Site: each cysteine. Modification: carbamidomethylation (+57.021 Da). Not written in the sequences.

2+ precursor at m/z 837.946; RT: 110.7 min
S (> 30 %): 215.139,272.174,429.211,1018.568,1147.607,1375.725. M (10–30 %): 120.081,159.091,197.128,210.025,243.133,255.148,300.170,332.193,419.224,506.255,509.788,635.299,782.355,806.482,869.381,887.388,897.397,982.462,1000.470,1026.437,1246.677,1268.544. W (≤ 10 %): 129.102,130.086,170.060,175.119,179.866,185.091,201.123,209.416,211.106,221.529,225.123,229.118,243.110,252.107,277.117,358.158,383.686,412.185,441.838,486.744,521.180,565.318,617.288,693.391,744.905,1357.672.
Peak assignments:
* 175.119 = y1 +R
* 806.482 = y6
* 1018.568 = y8 +PD
* 509.788 = y8++
* 1147.607 = y9 +E
* 1246.677 = y10 +V
* 1375.725 = y11 +E
* 744.905 = y12++ +L
* 300.170 = b2 +WL
* 429.211 = b3 +E
* 272.174 = a2
* 201.123 = internal EV-CO
* 211.106 = internal EV-H2O
* 229.118 = internal EV
* 358.158 = internal EVE
* 159.091 = imm(W)
Candidate sequences: {"WLEVEPDIQKVYR": "very high"}
PTMs: none
Share of listed intensity explained: 50%
Cleavages seen: 7 of 12
Taxon: Trypanosoma cruzi
Precursor neutral mass: 1673.877 Da
Residues whose order the peaks leave open: P6-D7, I8-Y12
Further peaks fit a co-eluting peptide: EIETYHNLLEGGQEDFESSGAGK (3+, m/z 837.38): b2 243.133, y4 332.193, y5 419.224, y6 506.255, y7 635.299, b7 887.388, y9 897.397, b8 1000.470, y10 1026.437, y13 1268.544

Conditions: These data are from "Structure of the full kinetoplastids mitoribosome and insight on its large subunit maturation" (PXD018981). Species in the dataset: Leishmania tarentolae and Trypanosoma cruzi cruzi. Digestion was done with trypsin. Instrument used: Q Exactive.